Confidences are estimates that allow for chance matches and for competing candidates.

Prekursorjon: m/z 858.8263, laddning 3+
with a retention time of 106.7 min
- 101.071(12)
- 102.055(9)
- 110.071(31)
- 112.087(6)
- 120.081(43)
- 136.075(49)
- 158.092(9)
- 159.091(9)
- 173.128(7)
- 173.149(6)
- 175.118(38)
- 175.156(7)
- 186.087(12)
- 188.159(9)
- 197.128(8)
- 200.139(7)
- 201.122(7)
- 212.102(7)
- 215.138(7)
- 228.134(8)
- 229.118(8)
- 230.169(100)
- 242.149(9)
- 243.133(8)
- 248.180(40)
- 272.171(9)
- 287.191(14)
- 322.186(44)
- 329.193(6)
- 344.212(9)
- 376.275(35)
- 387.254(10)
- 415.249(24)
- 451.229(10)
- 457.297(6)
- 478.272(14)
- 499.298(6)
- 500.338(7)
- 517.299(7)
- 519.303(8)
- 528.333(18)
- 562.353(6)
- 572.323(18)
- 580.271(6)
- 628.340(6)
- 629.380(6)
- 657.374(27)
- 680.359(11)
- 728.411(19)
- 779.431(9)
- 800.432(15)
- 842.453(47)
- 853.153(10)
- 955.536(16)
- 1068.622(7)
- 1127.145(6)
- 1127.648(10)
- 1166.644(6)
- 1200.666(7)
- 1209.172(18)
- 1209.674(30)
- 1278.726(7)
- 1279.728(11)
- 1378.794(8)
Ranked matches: {"(+229.16)-GQLEANLLQVLEK(+229.16)VEEFR via the M+1 peak": 0.90}
Formula: C110[13C]8H195N27[15N]2O34
Share of listed intensity explained: 49%
Source protein: Keratin, type II cytoskeletal 80 (Krt80, Q0VBK2)
Species: Mus musculus
Observed mass: 2573.457 Da (M+1 peak)
Residues whose order the peaks leave open: Q9-V10, L11-V14
Assigned peaks: 230.17 = cleaved tag | 842.45 = b6 | 322.19 = y2 | 120.08 = imm. F | 175.12 = y1 | 657.37 = b4 | 415.25 = b2 | 728.41 = b5 | 528.33 = b3 | 955.54 = b7 | 287.19 = b1 | 101.07 = imm. Q | 1279.73 = y8 isotope | 387.25 = a2 | 451.23 = y3 | 102.06 = imm. E | 158.09 = y1-NH3 | 1278.73 = y8 | 1068.62 = b8 | 500.34 = a3 | 629.38 = a4 | 112.09 = imm. R-NH3 | 580.27 = y4

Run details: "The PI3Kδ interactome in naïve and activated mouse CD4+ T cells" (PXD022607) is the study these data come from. Taxonomy: Mus musculus. Sample details: material: CD4+ T cell blasts; extract: streptavidin affinity purification; mixed: p110δ-AviTag vs control pull-down, unstimulated vs TCR-stimulated. Protein cleavage by trypsin. Fragment spectra were generated by HCD and measured on Q Exactive Plus.